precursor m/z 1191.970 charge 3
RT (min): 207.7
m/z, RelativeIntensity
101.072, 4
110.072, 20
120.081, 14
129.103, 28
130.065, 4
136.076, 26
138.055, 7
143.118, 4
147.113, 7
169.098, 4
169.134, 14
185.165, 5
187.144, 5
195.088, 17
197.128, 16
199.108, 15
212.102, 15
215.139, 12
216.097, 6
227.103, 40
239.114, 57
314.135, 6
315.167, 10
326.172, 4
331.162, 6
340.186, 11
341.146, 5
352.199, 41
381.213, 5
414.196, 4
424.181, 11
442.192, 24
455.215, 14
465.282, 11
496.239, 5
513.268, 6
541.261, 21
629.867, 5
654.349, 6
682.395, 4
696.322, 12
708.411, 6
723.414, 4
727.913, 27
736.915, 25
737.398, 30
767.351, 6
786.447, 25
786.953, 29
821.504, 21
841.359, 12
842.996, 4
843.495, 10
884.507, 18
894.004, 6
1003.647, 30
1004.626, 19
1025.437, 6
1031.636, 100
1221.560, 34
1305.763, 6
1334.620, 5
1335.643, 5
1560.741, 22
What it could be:
  THLLSRLPIPESQVITINPELPVEEAAEDYAK picked at isotope +1, probability 90%
PTMs: none
Observed mass: 3572.888 Da (M+1 peak)
What each peak is: 1031.636 -> b9+, 239.114 -> b2+, 352.199 -> b3+, 227.103 -> internal PE, 1221.560 -> y11+, 1003.647 -> a9+, 786.953 -> b14++ M+1, 129.103 -> y1-H2O+, 727.913 -> b13-H2O++, 136.076 -> Imm-Y, 786.447 -> b14++, 736.915 -> b13++, 442.192 -> internal PESQ, 1560.741 -> y14+, 821.504 -> b7+, 541.261 -> internal PESQV, 110.072 -> Imm-H, 884.507 -> b16-H2O++, 197.128 -> internal PV, 212.102 -> internal NP, 199.108 -> internal PE-CO, 169.134 -> internal PV-CO, 455.215 -> internal PVEE, 215.139 -> internal IT, 696.322 -> y6+, 340.186 -> internal IPE, 465.282 -> b4+, 843.495 -> b15++ M+1, 315.167 -> internal SQV, 147.113 -> y1+, 708.411 -> b6+, 654.349 -> internal PESQVI, 767.351 -> y7+, 216.097 -> internal SQ, 314.135 -> internal PES, 1025.437 -> y9+, 381.213 -> y3+, 187.144 -> internal IT-CO, 341.146 -> internal NPE, 496.239 -> y4+, 842.996 -> b15++, 326.172 -> internal PVE, 101.072 -> Imm-Q

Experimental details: Sample origin: Homo sapiens. Experimental condition: material: peripheral blood mononuclear cells; treatment: inflammatory stimulation; extract: cytoplasmic protein fraction; method: Q Exactive, shotgun LC-MS/MS. Digestion was done with trypsin. Which fragmentation method? HCD.